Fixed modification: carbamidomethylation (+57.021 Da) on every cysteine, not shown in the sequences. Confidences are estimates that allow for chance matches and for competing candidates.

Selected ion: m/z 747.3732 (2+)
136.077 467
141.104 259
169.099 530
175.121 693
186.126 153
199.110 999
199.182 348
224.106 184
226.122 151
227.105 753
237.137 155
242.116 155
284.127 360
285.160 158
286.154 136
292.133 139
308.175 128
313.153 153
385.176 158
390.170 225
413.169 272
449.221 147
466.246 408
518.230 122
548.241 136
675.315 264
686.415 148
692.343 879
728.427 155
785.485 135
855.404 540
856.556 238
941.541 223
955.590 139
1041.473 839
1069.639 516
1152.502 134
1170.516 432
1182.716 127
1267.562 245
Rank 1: ILPQ[+0.9840]GEYPEYQR - confident
Mods: deamidation on Q4
Molecular formula: C68H100N16O22
Mass error: +8.1 ppm
Backbone bonds with an ion: 7 of 11
Protein match: Gamma-crystallin S (CRYGS, P22914)
Species: Homo sapiens
Observed mass: 1492.732 Da
Fragment matches: [(199.110, "internal PQ[+0.9840]-CO"), (692.343, "y5"), (1041.473, "y8"), (227.105, "internal PQ[+0.9840]"), (175.121, "y1"), (855.404, "y6"), (136.077, "Imm-Y"), (1170.516, "y9"), (466.246, "y3"), (284.127, "internal PQ[+0.9840]G"), (199.182, "a2"), (413.169, "internal PQ[+0.9840]GE"), (675.315, "y5-NH3"), (1267.562, "y10"), (390.170, "internal EYP"), (449.221, "y3-NH3"), (292.133, "internal YQ"), (286.154, "y2-NH3"), (1152.502, "y9-H2O"), (518.230, "internal PEYQ")]

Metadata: Taxon: Homo sapiens. The sample: material: aqueous humor; method: label-free shotgun LC-MS/MS, Q Exactive. Peptides were fragmented with HCD.